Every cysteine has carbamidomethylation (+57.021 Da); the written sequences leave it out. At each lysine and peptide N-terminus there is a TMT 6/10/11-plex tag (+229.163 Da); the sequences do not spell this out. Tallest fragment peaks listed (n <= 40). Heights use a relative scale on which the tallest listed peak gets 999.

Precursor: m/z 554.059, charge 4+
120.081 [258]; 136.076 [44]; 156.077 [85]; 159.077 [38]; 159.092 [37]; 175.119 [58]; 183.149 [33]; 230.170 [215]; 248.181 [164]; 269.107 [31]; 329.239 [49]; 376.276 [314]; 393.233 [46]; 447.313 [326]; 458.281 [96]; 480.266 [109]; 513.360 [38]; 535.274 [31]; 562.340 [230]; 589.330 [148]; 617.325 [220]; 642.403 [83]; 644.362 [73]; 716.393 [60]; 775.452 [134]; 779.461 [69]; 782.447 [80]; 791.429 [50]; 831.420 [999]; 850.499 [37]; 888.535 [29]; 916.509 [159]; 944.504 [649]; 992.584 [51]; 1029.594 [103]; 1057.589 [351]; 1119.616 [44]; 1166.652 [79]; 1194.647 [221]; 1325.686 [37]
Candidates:
1. YSHVDLIHMIGGVDAK | very strong, 99%
Modifications: only the fixed ones
Chemical formula: C94[13C]8H163N23[15N]2O27S
Explained intensity: 77%
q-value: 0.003
Residues the ladder does not order: G11-V13
Fragment ions: 376.276 is y1 | 447.313 is y2 | 562.340 is y3 | 775.452 is y6 | 888.535 is y7 | 393.233 is b1 | 480.266 is b2 | 617.325 is b3 | 716.393 is b4 | 831.420 is b5 | 944.504 is b6 | 1057.589 is b7 | 1194.647 is b8 | 1325.686 is b9 | 589.330 is a3 | 916.509 is a6 | 1029.594 is a7 | 1166.652 is a8 | 269.107 is internal HM | 136.076 is immonium Y | 230.170 is tag ion

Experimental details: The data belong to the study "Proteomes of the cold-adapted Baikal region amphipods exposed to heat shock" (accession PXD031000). Recorded for this sample: organism: Eulimnogammarus verrucosus; material: whole body; mixed conditions: heat shock (24.6 °C, 24 h), control 6 °C before and after exposition, pooled reference. Proteolysis was carried out with trypsin. Instrument: Q Exactive. Peaks come from MaxQuant's processed lists, in which most multiply charged fragments are given as 1+.